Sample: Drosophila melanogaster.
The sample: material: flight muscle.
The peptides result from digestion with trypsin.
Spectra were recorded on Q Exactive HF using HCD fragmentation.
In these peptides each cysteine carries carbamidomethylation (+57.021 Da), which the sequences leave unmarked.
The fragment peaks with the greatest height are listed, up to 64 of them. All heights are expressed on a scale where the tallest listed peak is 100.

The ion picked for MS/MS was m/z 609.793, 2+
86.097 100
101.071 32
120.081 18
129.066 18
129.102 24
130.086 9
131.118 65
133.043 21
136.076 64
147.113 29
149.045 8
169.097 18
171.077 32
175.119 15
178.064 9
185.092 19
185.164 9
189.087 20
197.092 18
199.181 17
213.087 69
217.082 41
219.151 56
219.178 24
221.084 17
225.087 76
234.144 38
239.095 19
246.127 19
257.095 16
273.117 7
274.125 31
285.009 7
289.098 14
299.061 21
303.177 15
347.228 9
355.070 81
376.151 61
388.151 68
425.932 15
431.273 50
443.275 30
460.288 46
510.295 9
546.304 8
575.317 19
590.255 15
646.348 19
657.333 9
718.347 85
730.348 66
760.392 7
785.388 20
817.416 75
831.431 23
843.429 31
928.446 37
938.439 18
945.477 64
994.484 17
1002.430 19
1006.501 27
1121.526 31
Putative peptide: LCQGNADATIR [0.90]
Chemical formula: C48H83N17O18S
Theoretical neutral mass: 1217.5823 Da
Explained intensity: 25%
Cleavages seen: 7 of 10
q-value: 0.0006
Organism: Drosophila melanogaster
Neutral mass: 1217.571 Da
Order not fixed by the main ion series: L1-C2, A8-I10
Fragment assignments: 175.12 y1 +R, 460.29 y4 +ATI, 575.32 y5 +D, 646.35 y6 +A, 760.39 y7 +N, 817.42 y8 +G, 945.48 y9 +Q, 274.13 b2 +LC, 928.45 y9-NH3, 246.13 a2, 86.10 imm. L/I, 101.07 imm. Q, 133.04 imm. C(cam)